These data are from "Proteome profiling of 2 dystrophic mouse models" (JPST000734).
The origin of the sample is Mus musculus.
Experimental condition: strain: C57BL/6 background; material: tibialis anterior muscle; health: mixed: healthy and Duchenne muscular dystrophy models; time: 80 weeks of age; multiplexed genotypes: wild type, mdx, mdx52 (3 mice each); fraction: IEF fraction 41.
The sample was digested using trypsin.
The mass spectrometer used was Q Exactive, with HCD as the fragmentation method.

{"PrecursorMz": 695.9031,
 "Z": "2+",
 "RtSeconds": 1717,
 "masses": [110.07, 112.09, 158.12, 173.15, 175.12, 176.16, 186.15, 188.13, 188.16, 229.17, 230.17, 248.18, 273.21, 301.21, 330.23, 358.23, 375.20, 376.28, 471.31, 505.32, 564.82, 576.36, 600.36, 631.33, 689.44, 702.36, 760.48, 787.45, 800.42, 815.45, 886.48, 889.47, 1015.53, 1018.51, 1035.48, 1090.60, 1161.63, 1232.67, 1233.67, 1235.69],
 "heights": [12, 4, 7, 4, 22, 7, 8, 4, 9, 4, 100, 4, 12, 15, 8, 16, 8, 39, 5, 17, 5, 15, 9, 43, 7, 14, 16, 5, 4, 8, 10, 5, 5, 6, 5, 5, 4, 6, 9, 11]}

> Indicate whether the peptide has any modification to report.
Yes, the peptide bears a TMT 6/10/11-plex tag on the N-terminus, deamidation on N5 and a TMT 6/10/11-plex tag on K10.

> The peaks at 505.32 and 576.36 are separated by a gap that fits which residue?
The gap amounts to 71.04; the matching residue is alanine (A) at residue mass 71.04.

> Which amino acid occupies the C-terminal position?
K, lysine.

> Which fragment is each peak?
230.17 [tag ion], 631.33 [b(5)], 376.28 [y(1)], 505.32 [y(2)], 760.48 [y(5)], 358.23 [b(2)], 576.36 [y(3)], 301.21 [b(1)], 702.36 [b(6)], 273.21 [a(1)], 886.48 [b(8)], 815.45 [b(7)], 330.23 [a(2)], 689.44 [y(4)], 1015.53 [b(9)], 1090.60 [y(9)], 787.45 [a(7)]

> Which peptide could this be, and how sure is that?
[+229.1629]-AGGTN[+0.9840]ALAEK[+229.1629]
Probability correct: 98%
Close rivals: -

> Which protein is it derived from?
Myosin light chain kinase 2, skeletal/cardiac muscle (Mylk2, Q8VCR8), residues 211 to 220.

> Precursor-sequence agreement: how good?
Error +3.4 ppm vs. calculated m/z 695.9007.

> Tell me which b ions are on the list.
b1, b2, b5, b6, b7, b8 and b9.